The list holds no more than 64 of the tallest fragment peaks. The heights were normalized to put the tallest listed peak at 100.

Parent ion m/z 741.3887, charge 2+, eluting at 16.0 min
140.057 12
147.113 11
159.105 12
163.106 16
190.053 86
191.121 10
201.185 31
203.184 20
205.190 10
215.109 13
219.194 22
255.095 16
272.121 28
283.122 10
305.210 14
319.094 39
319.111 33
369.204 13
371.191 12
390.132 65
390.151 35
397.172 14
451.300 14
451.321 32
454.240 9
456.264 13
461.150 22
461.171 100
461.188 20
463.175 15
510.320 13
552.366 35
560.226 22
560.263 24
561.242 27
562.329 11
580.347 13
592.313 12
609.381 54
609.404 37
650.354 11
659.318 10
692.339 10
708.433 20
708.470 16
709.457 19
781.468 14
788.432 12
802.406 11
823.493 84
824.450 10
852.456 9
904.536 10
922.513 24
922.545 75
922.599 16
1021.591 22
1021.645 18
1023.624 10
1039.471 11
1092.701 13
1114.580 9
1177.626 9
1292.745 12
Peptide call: (ac)-M(ox)EAAVVDVGTK(itraq8) - 0.99
Formula: C56[13C]7H108N15[15N]O22S
Calculated mass: 1480.7750 Da
Error: -8.2 ppm
Intensity explained: 43%
Cleavages seen: 9 of 10
Order not shown by the fragments: D7-V8
Peaks accounted for:
* 190.053 = b1
* 319.094 = b2
* 371.191 = internal-EAAV
* 390.132 = b3
* 397.172 = b4-CH4SO
* 451.321 = y1
* 461.171 = b4
* 552.366 = y2
* 609.381 = y3
* 659.318 = b6
* 823.493 = y5
* 904.536 = y6-H2O
* 922.545 = y6
* 1292.745 = y10

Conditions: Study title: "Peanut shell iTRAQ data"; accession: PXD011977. Organism(s): Arachis hypogaea. The sample: run type: fraction series; material: shell; extract: high-pH reversed-phase peptide fraction; itraq channels: mixed treatment conditions. Protein cleavage by trypsin. Data were collected on TripleTOF 5600.